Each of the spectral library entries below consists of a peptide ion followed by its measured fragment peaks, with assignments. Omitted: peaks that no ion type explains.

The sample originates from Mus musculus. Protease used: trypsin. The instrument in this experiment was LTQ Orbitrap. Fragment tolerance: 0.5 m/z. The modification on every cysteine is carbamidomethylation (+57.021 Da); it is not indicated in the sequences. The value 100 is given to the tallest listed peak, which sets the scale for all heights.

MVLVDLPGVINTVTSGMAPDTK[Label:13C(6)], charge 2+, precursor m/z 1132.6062
466.3 (rel. 52) "y4", 467.4 (rel. 16) "y4 isotope", 537.3 (rel. 38) "y5", 540.2 (rel. 7) "b5-H2O", 558.2 (rel. 11) "b5", 653.1 (rel. 10) "b6-H2O", 671.3 (rel. 30) "b6", 672.3 (rel. 10) "b6 isotope", 725.3 (rel. 20) "y7", 726.2 (rel. 7) "y7 isotope"
812.3 (rel. 12) "y8", 854.1 (rel. 16) "y17++", 913.2 (rel. 31) "y9", 914.3 (rel. 14) "y9 isotope", 924.4 (rel. 40) "b9", 925.5 (rel. 19) "b9 isotope", 1012.5 (rel. 8) "y10", 1037.4 (rel. 18) "b10", 1227.5 (rel. 23) "y12", 1340.4 (rel. 38) "y13"
1351.5 (rel. 8) "b13", 1539.8 (rel. 9) "b15", 1593.5 (rel. 100) "y16", 1798.9 (rel. 36) "b18"
Probability correct: 99%

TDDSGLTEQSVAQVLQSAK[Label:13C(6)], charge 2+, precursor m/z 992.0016
422.3 (rel. 8) "y4-NH3", 439.3 (rel. 21) "y4", 552.3 (rel. 47) "y5", 553.4 (rel. 10) "y5 isotope", 589.4 (rel. 13) "b6", 651.5 (rel. 45) "y6", 762.4 (rel. 10) "y7-NH3", 779.5 (rel. 35) "y7", 780.6 (rel. 12) "y7 isotope", 801.5 (rel. 20) "b8-H2O"
819.3 (rel. 15) "b8", 826.6 (rel. 16) "y16++", 850.6 (rel. 100) "y8", 851.5 (rel. 25) "y8 isotope", 875.2 (rel. 11) "y17-H2O++", 929.3 (rel. 14) "b9-H2O", 947.4 (rel. 20) "b9", 949.7 (rel. 90) "y9", 950.8 (rel. 13) "y9 isotope", 1036.8 (rel. 46) "y10"
1037.9 (rel. 26) "y10 isotope", 1115.5 (rel. 20) "b11-H2O", 1133.4 (rel. 23) "b11", 1147.6 (rel. 8) "y11-NH3", 1164.7 (rel. 41) "y11", 1165.6 (rel. 17) "y11 isotope", 1186.5 (rel. 12) "b12-H2O", 1204.7 (rel. 13) "b12", 1293.8 (rel. 42) "y12", 1294.8 (rel. 15) "y12 isotope"
1314.6 (rel. 9) "b13-H2O", 1332.6 (rel. 14) "b13", 1333.6 (rel. 11) "b13 isotope", 1394.8 (rel. 55) "y13", 1395.8 (rel. 43) "y13 isotope", 1413.8 (rel. 14) "b14-H2O", 1431.7 (rel. 23) "b14", 1432.7 (rel. 20) "b14 isotope", 1544.7 (rel. 21) "b15", 1545.7 (rel. 25) "b15 isotope"
1655.9 (rel. 9) "b16-NH3", 1672.8 (rel. 17) "b16", 1673.9 (rel. 16) "b16 isotope"
Probability correct: 99%

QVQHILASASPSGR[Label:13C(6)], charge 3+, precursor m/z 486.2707
395.8 (rel. 3) "b7++", 422.2 (rel. 10) "y4", 439.4 (rel. 2) "b8++", 465.9 (rel. 8) "b9-H2O++", 474.6 (rel. 100) "b9++", 509.3 (rel. 18) "y5", 518.4 (rel. 8) "b10++", 580.3 (rel. 2) "y6", 667.3 (rel. 2) "y7", 719.3 (rel. 2) "b6"
Probability correct: 99%

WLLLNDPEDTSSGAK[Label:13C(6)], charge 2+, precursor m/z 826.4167
272.3 (rel. 6) "a2", 300.2 (rel. 13) "b2", 368.2 (rel. 5) "y4", 413.3 (rel. 14) "b3", 414.4 (rel. 4) "b3 isotope", 455.3 (rel. 5) "y5", 498.4 (rel. 3) "a4", 526.4 (rel. 7) "b4", 556.4 (rel. 9) "y6", 623.5 (rel. 8) "b5-NH3"
640.3 (rel. 6) "b5", 654.4 (rel. 2) "y7-NH3", 671.5 (rel. 6) "y7", 677.1 (rel. 28) "y13++", 738.5 (rel. 13) "b6-NH3", 739.5 (rel. 3) "b6-NH3 isotope", 755.4 (rel. 21) "b6", 756.5 (rel. 9) "b6 isotope", 800.4 (rel. 5) "y8", 817.3 (rel. 8) "prec-H2O++"
879.6 (rel. 3) "y9-H2O", 897.5 (rel. 100) "y9", 898.6 (rel. 24) "y9 isotope", 1012.6 (rel. 39) "y10", 1013.5 (rel. 11) "y10 isotope", 1096.5 (rel. 7) "b9", 1097.5 (rel. 4) "b9 isotope", 1126.6 (rel. 60) "y11", 1127.6 (rel. 25) "y11 isotope", 1180.7 (rel. 4) "b10-NH3"
1239.7 (rel. 38) "y12", 1240.6 (rel. 16) "y12 isotope", 1352.8 (rel. 34) "y13", 1499.6 (rel. 4) "b14", 1500.5 (rel. 3) "b14 isotope"
Probability correct: 99%